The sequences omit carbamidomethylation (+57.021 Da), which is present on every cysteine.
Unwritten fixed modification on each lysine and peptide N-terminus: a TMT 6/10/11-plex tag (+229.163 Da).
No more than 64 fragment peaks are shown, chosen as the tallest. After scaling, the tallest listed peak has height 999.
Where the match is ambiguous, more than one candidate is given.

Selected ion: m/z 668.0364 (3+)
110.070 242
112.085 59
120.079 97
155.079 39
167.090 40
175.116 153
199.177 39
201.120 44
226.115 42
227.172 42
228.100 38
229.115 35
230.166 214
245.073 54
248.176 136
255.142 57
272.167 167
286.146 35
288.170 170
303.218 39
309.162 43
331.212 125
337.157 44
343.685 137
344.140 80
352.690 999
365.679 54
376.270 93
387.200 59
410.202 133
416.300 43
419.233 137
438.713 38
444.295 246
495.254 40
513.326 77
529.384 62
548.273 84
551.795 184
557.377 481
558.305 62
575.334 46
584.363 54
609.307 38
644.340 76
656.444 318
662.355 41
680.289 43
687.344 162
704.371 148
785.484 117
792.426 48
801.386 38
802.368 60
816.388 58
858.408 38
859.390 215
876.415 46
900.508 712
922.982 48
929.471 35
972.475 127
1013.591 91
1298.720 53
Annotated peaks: 112.085 (imm. R-NH3), 120.079 (imm. F), 175.116 (y1+), 199.177 (internal-LL-CO), 201.120 (internal-VE-CO), 227.172 (internal-LL), 229.115 (internal-VE), 230.166 (cleaved tag), 245.073 (internal-ED), 255.142 (y2-NH3+), 272.167 (y2+), 286.146 (internal-ER), 288.170 (y4++), 303.218 (a1+), 331.212 (b1+), 343.685 (y5-H2O++), 344.140 (internal-VED), 352.690 (y5++), 410.202 (y6++), 416.300 (a2+), 419.233 (y3+), 438.713 (y7++), 444.295 (b2+), 495.254 (y8++), 529.384 (a3+), 551.795 (y9++), 557.377 (b3+), 558.305 (y4-NH3+), 575.334 (y4+), 609.307 (y10++), 656.444 (b4+), 662.355 (precursor-NH3+++), 687.344 (y5-NH3+), 704.371 (y5+), 785.484 (b5+), 792.426 (b12++), 801.386 (y6-H2O+), 802.368 (y6-NH3+), 858.408 (y7-H2O+), 859.390 (y7-NH3+), 876.415 (y7+), 900.508 (b6+), 972.475 (y8-NH3+), 1013.591 (b7+), 1298.720 (b10+)
Rank 1: TLLVEDILGDERFPR (0.99)
Mods: only the fixed ones; Chemical formula: C87[13C]4H149N22[15N]O27; Theoretical neutral mass: 2001.1098 Da; Cleavages seen: 14 of 14; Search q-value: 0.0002; Precursor neutral mass: 2001.087 Da

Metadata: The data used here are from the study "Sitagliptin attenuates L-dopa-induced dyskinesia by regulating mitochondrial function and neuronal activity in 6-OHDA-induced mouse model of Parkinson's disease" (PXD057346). The sample derives from Mus musculus. Sample details: run type: fraction series; material: striatum; mixed conditions: vehicle + L-dopa and sitagliptin + L-dopa; fraction: fraction 03. The digest was prepared with trypsin. The peptide ions were fragmented by HCD; the mass spectrometer was Orbitrap Exploris 240.